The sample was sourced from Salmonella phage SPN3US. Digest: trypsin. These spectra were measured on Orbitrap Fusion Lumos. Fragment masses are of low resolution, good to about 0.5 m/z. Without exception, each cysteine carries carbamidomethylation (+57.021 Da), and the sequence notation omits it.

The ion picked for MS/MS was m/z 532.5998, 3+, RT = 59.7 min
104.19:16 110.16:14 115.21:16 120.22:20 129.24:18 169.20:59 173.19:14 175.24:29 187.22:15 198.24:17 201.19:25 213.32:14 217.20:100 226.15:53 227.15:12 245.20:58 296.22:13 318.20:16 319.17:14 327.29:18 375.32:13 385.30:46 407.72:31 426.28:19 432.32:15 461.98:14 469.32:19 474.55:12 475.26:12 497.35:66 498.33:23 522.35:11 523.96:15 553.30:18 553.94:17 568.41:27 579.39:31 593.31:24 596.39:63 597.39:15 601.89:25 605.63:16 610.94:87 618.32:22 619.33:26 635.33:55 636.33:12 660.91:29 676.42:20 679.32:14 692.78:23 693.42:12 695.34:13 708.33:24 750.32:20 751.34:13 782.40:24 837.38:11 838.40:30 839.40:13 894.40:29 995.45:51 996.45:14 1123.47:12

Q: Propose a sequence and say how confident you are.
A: IMMPQTWEGHPLR [very high, 99%]

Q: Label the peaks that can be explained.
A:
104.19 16 immonium M
110.16 14 immonium H
115.21 16 ?
120.22 20 ?
129.24 18 ?
169.20 59 ?
173.19 14 ?
175.24 29 y1
187.22 15 ?
198.24 17 ?
201.19 25 ?
213.32 14 ?
217.20 100 a2
226.15 53 ?
227.15 12 ?
245.20 58 b2
296.22 13 ?
318.20 16 ?
319.17 14 ?
327.29 18 ?
375.32 13 ?
385.30 46 y3
407.72 31 y10 3+
426.28 19 ?
432.32 15 ?
461.98 14 ?
469.32 19 ?
474.55 12 ?
475.26 12 ?
497.35 66 ?
498.33 23 ?
522.35 11 y4
523.96 15 ?
553.30 18 ?
553.94 17 ?
568.41 27 ?
579.39 31 y5
593.31 24 ?
596.39 63 ?
597.39 15 ?
601.89 25 ?
605.63 16 ?
610.94 87 y10 2+
618.32 22 ?
619.33 26 ?
635.33 55 ?
636.33 12 ?
660.91 29 ?
676.42 20 y11 2+
679.32 14 ?
692.78 23 ?
693.42 12 ?
695.34 13 ?
708.33 24 y6
750.32 20 ?
751.34 13 ?
782.40 24 ?
837.38 11 ?
838.40 30 ?
839.40 13 ?
894.40 29 y7
995.45 51 y8
996.45 14 y8 13C
1123.47 12 y9

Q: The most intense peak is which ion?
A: The ion a2 gives the peak at m/z 217.20; it corresponds to the first 2 residues (IM), charge 1+, minus CO.